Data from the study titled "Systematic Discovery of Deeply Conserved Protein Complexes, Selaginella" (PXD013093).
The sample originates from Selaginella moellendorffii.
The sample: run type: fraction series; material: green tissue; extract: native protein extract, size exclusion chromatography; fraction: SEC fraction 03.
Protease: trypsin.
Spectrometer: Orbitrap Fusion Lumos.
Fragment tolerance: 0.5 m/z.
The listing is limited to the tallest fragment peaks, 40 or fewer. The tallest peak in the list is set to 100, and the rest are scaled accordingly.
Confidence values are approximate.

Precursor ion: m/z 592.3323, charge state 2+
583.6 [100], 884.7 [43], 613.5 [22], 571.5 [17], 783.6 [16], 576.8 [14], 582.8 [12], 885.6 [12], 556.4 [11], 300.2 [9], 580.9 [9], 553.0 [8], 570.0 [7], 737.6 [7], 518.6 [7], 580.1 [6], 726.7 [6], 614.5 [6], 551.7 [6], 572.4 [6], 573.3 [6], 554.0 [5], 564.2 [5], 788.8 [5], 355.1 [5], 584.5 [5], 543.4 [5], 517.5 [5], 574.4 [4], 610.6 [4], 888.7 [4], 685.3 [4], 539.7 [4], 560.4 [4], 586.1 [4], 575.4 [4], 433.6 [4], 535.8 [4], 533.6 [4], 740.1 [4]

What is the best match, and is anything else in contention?
#1 LWTGLGPNVAR (very strong, 99%)

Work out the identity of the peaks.
b2 at 300.2; y5 at 556.4; b5 at 571.5; b5 13C at 572.4; p-H2O++ at 583.6; b6-H2O at 610.6; y6 at 613.5; y6 13C at 614.5; y8 at 783.6; y9 at 884.7; y9 13C at 885.6

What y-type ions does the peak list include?
y5, y6, y8 and y9.

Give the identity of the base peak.
That's p-H2O++ at m/z 583.6, in other words the whole peptide after loss of water.

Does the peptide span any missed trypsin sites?
Zero missed sites.